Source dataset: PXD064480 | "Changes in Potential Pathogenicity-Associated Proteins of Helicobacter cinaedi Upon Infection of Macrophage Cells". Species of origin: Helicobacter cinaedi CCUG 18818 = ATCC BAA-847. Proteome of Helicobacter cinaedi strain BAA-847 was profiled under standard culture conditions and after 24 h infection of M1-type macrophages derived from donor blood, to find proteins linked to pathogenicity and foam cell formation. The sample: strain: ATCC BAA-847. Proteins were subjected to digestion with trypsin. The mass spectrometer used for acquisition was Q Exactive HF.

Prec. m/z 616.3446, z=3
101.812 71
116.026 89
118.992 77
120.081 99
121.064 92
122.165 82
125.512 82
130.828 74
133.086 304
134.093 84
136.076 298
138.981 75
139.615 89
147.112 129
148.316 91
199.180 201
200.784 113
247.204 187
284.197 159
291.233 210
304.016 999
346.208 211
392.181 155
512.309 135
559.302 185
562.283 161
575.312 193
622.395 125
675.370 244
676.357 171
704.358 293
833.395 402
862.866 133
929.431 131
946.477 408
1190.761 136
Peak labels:
m/z 136.08: imm Y
m/z 147.11: y1
m/z 199.18: a2
m/z 284.20: b3
m/z 346.21: y3
m/z 392.18: internal-IDY
m/z 575.31: y5
m/z 704.36: y6
m/z 833.40: y7
m/z 946.48: y8
Proposed peptides:
- ILGLIDYIIEETQAQK (very likely)
Backbone bonds with an ion: 7 of 15
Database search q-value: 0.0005
Species: Helicobacter cinaedi
Precursor neutral mass: 1846.012 Da
Residues the ladder does not order: I1-G3, L4-I8, T12-Q13, A14-Q15